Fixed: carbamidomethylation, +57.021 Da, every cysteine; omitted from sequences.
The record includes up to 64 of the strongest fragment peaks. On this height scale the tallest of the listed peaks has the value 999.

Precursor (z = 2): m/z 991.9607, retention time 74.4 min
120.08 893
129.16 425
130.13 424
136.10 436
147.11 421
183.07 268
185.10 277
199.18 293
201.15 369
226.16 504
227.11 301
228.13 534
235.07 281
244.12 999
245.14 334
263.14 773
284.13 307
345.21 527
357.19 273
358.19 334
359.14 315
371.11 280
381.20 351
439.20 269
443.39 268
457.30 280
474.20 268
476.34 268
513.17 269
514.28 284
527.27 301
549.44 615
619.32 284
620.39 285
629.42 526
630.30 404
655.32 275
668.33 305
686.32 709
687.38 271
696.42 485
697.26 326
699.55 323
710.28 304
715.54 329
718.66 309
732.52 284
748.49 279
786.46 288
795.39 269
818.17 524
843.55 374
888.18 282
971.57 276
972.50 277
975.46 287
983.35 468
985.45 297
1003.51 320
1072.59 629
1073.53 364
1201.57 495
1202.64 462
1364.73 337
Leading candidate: FDINEYETQFFGFTPK (almost certain, 99%)
Modifications: none; Share of listed intensity explained: 40%; Cleavages seen: 11 of 15; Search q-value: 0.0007; Protein match: Uncharacterized protein (A0A913YAT2); Location: 20-35; Measured neutral mass: 1981.907 Da
Annotation:
244.12 y2
263.14 b2
1072.59 y9
549.44 y5
345.21 y3
226.16 y2-H2O
1201.57 y10
696.42 y6
983.35 parent-H2O 2+
1202.64 y10 M+1
136.10 imm Y
129.16 y1-H2O
147.11 y1
843.55 y7
1073.53 y9 M+1
1364.73 y11
358.19 b3-H2O
619.32 b5
235.07 a2
971.57 y8
795.39 y13-H2O 2+

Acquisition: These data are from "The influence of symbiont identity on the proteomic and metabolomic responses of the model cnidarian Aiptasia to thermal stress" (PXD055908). Biological source: Exaiptasia diaphana. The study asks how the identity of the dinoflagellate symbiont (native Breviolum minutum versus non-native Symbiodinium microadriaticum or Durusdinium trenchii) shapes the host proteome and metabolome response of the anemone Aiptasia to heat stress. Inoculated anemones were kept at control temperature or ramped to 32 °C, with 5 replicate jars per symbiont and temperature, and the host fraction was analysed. The sample: material: host tissue fraction (symbionts removed). Proteins were cut into peptides with trypsin. The fragmentation method was HCD, and the measurements were made on Orbitrap Fusion Lumos. The fragment scans are low resolution (about ±0.5 m/z).